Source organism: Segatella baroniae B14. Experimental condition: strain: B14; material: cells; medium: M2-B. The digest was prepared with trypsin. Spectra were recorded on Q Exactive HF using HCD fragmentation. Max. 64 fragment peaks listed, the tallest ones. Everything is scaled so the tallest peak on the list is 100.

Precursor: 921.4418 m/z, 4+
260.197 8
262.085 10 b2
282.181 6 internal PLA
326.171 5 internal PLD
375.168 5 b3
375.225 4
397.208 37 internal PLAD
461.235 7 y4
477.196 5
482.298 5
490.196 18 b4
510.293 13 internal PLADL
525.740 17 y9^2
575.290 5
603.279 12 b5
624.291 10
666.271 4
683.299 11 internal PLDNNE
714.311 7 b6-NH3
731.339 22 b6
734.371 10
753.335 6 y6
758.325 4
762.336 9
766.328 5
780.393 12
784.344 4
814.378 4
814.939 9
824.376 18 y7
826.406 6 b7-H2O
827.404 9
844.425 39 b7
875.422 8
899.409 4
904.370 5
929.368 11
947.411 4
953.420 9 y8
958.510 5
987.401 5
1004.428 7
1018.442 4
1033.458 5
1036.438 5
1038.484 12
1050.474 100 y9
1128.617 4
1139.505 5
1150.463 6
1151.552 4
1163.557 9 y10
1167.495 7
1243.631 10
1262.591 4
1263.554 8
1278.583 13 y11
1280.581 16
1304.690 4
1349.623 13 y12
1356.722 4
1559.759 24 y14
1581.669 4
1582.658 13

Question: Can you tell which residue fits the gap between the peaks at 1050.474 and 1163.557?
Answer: gap=113.083; residue=leucine or isoleucine (L/I); residue mass=113.084

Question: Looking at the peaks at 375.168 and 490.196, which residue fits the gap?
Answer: That is a gap of 115.028, so it matches aspartate (D) (residue mass 115.027).

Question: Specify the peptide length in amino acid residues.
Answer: The peptide has 32 residues.

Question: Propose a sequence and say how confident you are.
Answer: {"NM[+15.9949]LDIQIPLDNNETYGYLPLADLPEAEYNAEK": "very strong"}

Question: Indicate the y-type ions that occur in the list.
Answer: y4, y6, y7, y8, y9, y10, y11, y12 and y14.

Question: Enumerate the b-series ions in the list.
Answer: b2, b3, b4, b5, b6 and b7.

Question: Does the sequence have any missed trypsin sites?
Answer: Zero missed sites.

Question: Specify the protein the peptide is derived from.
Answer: Uncharacterized protein (PBR_2624, D8DYX9), residues 68 to 99.